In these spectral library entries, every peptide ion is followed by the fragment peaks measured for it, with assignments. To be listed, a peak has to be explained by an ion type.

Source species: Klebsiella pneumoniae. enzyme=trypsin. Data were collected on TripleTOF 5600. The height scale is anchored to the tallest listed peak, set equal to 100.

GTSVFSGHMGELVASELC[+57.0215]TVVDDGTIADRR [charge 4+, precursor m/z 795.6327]
228.098 [29] <b3-H2O>
313.209 [10] <y2-H2O>
327.166 [10] <b4-H2O>
330.167 [9] <internal SEL>
331.220 [82] <y2>
361.152 [9] <internal C[+57.0215]TV>
394.722 [61] <y7^2+>
429.187 [7] <internal FSGH>
452.235 [41] <y8^2+>
500.262 [11] <y4-NH3>
559.283 [22] <y10^2+>
608.822 [8] <y11^2+>
659.339 [33] <y12^2+>
739.359 [57] <y13^2+>
770.427 [23] <y7-H2O>
771.413 [20] <y7-NH3>
788.440 [61] <y7>
860.412 [28] <y15^2+>
885.450 [12] <y8-H2O>
903.463 [30] <y8>
903.945 [66] <y16^2+>
930.455 [32] <y17-H2O^2+>
939.456 [71] <y17^2+>
939.959 [100] <y17^2+ iso1>
988.987 [25] <y18^2+>
1002.475 [11] <b29^3+>
1045.514 [12] <y19^2+>
1081.531 [10] <b21^2+>
1090.464 [50] <b11>
1138.557 [32] <y21^2+>
1203.547 [43] <b12>
1204.097 [12] <y22^2+>
ID confidence: 99%

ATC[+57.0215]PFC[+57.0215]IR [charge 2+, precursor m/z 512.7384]
86.097 [11] <imm(L/I)>
120.080 [11] <imm(F)>
133.043 [25] <imm(C(cam))>
315.109 [11] <b3-H2O>
346.677 [11] <y5^2+>
448.226 [23] <y3>
578.262 [11] <y4-NH3>
595.300 [29] <y4>
675.339 [18] <y5-NH3>
692.357 [100] <y5>
835.372 [5] <y6-NH3>
852.378 [21] <y6>
ID confidence: 99%